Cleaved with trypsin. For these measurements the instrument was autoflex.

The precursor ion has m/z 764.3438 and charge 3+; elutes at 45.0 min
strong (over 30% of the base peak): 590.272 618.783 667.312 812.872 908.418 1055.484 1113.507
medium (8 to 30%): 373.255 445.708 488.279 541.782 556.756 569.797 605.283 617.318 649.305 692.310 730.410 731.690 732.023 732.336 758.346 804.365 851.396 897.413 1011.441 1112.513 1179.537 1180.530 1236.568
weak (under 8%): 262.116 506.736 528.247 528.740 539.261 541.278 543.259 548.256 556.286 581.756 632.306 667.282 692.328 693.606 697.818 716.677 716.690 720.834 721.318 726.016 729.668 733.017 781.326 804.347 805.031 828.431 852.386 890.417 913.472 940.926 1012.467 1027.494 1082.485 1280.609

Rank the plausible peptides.
1) HLNSSQPSGFGPANS[+79.9663]LEDVVR, probability 0.99

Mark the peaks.
int GFG = 262.116, y3+ = 373.255, b9-H2O++ = 445.708, y4+ = 488.279, b10++ = 528.247, b5+ = 539.261, y10-H3PO4++ = 541.278, int PSGFGP = 543.259, b11-NH3++ = 548.256, b11++ = 556.756, y11-H3PO4++ = 569.797, y10-NH3++ = 581.756, y10++ = 590.272, b12++ = 605.283, y5+ = 617.318, y11++ = 618.783, b6-H2O+ = 649.305, b6+ = 667.312, y12++ = 692.310, b14++ = 697.818, y13++ = 720.834, y6+ = 730.410, p-H3PO4+++ = 731.690, p-H3PO4+++ isotope = 732.023, b15-H3PO4++ = 732.336, p-H2O+++ = 758.346, b15++ = 781.326, y15-NH3++ = 804.365, y15++ = 812.872, b8+ = 851.396, b9-H2O+ = 890.417, y7+ = 897.413, b9+ = 908.418, y8-H3PO4+ = 913.472, y8+ = 1011.441, a10+ = 1027.494, b10+ = 1055.484, y9+ = 1082.485, b11+ = 1112.513, b11+ isotope = 1113.507, y10+ = 1179.537, y10+ isotope = 1180.530, y11+ = 1236.568, b13+ = 1280.609

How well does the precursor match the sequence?
A theoretical m/z of 764.3533 puts the error at -12.4 ppm.

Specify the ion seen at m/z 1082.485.
You are looking at y9+ at m/z 1082.485, which corresponds to the last 9 residues (ANSLEDVVR), charge 1+.

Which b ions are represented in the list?
b5, b6, b8, b9, b10, b11, b12, b13, b14 and b15.

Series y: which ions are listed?
y3, y4, y5, y6, y7, y8, y9, y10, y11, y12, y13 and y15.